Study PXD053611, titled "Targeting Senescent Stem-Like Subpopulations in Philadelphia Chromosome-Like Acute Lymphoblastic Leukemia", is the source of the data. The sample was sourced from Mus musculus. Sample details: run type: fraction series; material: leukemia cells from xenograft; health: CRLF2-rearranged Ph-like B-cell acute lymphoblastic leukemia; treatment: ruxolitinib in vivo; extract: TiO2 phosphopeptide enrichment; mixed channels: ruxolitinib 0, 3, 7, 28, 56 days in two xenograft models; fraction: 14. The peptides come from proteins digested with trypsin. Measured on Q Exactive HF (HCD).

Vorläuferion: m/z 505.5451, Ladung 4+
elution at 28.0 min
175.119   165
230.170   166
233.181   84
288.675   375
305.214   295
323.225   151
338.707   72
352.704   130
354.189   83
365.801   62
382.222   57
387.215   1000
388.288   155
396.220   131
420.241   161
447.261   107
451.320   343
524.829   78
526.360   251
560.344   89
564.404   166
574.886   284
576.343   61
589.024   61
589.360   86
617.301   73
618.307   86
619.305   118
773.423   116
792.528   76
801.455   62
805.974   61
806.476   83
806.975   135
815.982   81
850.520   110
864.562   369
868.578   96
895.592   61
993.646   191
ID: [+304.2071]-DRQS[+79.9663]PPAK[+304.2071]K[+304.2071], probability 99%
PTMs: a TMTpro tag on the N-terminus, phosphorylation on S4, a TMTpro tag on K8 and a TMTpro tag on K9
Chemical formula: C67[13C]21H151N18[15N]6O26P
Error: +0.9 ppm
Backbone bonds with an ion: 6 of 8
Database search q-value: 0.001
Taxon: Mus musculus
Residues the ladder does not order: P6-K8
Identified fragments: b4-98(2+) 387.215, b2(2+) 288.675, y1 451.320, intact tag 305.214, y5(2+) 574.886, y4(2+) 526.360, b1 420.241, b3(2+) 352.704, b4-98 773.423, b2 576.343